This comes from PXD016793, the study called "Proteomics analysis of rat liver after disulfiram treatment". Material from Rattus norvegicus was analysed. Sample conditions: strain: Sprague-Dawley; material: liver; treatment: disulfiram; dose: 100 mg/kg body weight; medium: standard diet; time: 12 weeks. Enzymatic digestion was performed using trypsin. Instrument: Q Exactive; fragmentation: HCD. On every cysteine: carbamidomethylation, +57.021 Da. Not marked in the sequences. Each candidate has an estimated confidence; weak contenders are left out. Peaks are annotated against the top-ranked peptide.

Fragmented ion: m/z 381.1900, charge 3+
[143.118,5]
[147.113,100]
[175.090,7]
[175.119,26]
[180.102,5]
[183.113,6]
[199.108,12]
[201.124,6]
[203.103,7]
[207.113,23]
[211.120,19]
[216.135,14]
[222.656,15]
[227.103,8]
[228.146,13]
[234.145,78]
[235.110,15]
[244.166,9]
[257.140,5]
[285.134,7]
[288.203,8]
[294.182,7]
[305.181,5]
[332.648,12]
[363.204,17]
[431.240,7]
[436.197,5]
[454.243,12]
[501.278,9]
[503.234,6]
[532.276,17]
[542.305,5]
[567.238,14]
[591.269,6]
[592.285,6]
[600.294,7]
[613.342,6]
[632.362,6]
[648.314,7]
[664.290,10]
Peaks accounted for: 147.113 (y1), 294.182 (y2), 431.240 (y3), 591.269 (y4), 228.146 (b2), 454.243 (b4), 211.120 (b2-NH3)
ID: ARPEPCHFK (confidence 99%)
Monoisotopic mass: 1140.5498 Da
Matched intensity: 30%
Bond coverage: 6 of 8
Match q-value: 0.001
Source protein: Plasma kallikrein (Klkb1, P14272)
Residues: 287-295
Taxon: Rattus norvegicus
Neutral mass: 1140.548 Da
Stretches of unproven order: A1-R2, P3-E4